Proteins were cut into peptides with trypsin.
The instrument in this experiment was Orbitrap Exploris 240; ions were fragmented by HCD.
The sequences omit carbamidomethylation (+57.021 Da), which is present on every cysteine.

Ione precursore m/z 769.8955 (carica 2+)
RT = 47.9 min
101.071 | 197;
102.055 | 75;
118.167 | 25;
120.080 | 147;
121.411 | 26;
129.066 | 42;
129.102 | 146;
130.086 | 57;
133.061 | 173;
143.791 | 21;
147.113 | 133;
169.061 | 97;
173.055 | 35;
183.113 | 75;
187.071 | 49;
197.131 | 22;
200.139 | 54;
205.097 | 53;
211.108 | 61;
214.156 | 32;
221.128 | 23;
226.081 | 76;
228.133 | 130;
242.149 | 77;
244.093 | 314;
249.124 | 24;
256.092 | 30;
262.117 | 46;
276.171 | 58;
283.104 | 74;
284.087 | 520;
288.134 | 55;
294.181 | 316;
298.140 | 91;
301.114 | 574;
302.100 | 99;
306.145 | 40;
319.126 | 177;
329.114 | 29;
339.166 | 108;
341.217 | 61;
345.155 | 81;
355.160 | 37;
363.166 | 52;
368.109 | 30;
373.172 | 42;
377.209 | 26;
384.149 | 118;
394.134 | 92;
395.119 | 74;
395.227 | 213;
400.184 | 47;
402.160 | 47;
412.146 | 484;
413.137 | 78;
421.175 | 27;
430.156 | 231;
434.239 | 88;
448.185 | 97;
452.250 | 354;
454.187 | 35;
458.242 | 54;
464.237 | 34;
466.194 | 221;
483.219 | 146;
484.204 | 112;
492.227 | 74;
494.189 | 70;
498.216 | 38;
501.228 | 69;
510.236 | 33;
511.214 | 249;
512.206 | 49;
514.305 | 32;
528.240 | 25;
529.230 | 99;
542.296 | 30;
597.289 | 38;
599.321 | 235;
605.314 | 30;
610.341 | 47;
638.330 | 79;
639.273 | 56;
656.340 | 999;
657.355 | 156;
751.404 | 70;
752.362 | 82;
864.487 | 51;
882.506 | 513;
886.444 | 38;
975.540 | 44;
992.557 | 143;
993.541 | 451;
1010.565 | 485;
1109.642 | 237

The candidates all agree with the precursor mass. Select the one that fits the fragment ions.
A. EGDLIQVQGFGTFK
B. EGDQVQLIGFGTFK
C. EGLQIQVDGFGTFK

(B)
Looking at matched b and y ions, we get 8 for A, 13 for B and 7 for C.

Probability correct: 99%
Explained peaks: 656.340 y6 | 301.114 int. GDQ | 284.087 b3-H2O | 882.506 y8 | 1010.565 y9 | 412.146 b4-H2O | 993.541 y9-NH3 | 452.250 y4 | 294.181 y2 | 244.093 int. DQ | 511.214 b5-H2O | 1109.642 y10 | 599.321 y5 | 430.156 b4 | 395.227 y3 | 101.071 Q immonium | 120.080 F immonium | 129.102 y1-H2O | 992.557 y9-H2O | 147.113 y1 | 228.133 int. QV | 529.230 b5 | 302.100 b3 | 169.061 b2-H2O | 434.239 y4-H2O | 752.362 b7-H2O | 638.330 y6-H2O | 242.149 int. QL | 102.055 a1 | 501.228 a5 | 341.217 int. VQL | 276.171 y2-H2O | 130.086 y1-NH3 | 639.273 b6-H2O | 288.134 int. FGT-H2O | 200.139 int. QV-CO | 205.097 int. GF | 363.166 int. GFGT | 187.071 b2 | 610.341 y11-H2O^2+ | 400.184 int. GDQV | 402.160 a4 | 262.117 int. GFG | 306.145 int. FGT | 173.055 int. GD | 214.156 int. QL-CO | 249.124 int. TF | 221.128 int. TF-CO